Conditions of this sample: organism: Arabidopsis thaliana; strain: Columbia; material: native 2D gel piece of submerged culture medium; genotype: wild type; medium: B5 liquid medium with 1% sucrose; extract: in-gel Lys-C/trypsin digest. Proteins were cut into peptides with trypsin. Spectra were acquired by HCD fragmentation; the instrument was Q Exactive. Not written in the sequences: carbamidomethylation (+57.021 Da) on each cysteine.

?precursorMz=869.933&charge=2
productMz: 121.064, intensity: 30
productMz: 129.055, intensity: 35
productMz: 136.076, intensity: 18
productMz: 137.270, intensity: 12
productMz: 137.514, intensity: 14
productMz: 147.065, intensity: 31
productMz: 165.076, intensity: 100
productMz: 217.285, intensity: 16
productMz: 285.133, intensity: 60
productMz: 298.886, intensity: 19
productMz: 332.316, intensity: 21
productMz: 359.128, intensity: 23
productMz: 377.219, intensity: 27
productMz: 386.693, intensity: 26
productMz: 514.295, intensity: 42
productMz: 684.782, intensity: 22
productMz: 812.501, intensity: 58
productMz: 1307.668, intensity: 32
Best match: YDNCFNLGIKPIER (prob. 60%)
Precursor neutral mass: 1737.851 Da
Marked peaks: 514.295 y4, 812.501 y7, 136.076 immonium Y